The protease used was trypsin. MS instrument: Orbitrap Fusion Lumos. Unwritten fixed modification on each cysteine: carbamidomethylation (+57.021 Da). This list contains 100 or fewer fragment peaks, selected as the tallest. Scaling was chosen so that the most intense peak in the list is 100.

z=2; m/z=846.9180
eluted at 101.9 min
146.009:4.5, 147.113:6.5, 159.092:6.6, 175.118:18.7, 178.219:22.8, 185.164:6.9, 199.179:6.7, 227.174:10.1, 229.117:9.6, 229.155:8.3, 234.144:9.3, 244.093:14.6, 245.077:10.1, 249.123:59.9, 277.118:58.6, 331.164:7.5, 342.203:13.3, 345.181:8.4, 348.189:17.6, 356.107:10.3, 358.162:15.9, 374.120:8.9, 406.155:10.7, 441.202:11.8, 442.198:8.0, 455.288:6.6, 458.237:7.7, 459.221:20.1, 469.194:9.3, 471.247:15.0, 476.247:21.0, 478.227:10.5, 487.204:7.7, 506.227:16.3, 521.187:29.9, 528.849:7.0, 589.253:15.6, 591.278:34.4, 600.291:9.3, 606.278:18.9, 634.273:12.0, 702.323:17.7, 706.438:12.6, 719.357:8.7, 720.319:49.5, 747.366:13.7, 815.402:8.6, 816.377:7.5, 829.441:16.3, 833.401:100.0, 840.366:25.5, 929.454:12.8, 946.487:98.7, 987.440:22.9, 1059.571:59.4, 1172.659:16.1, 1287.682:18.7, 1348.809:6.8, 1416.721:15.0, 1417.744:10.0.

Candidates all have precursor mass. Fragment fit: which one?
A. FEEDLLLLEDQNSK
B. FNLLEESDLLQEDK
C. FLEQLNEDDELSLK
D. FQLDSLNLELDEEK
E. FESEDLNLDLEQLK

A
A count of matched b and y ions gives 16 for A, 2 for B, 1 for C, 2 for D and 3 for E.

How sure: very high, 99%
Annotation: 833.401 [y(7)] | 946.487 [y(8)] | 249.123 [a(2)] | 1059.571 [y(9)] | 277.118 [b(2)] | 720.319 [y(6)] | 591.278 [y(5)] | 521.187 [b(4)] | 476.247 [y(4)] | 459.221 [y(4)-NH3] | 606.278 [a(5)] | 1287.682 [y(11)] | 348.189 [y(3)] | 1172.659 [y(10)] | 358.162 [EDL internal] | 471.247 [EDLL internal] | 1416.721 [y(12)] | 244.093 [DQ internal] | 747.366 [b(6)] | 342.203 [DLL internal] | 929.454 [y(8)-NH3] | 634.273 [b(5)] | 356.107 [EED-H2O internal] | 227.174 [LL internal] | 245.077 [ED internal] | 229.117 [DL internal] | 234.144 [y(2)] | 374.120 [EED internal] | 719.357 [a(6)] | 487.204 [EEDL internal] | 458.237 [y(4)-H2O] | 816.377 [y(7)-NH3] | 331.164 [y(3)-NH3] | 199.179 [LL-CO internal] | 455.288 [DLLL internal] | 147.113 [y(1)]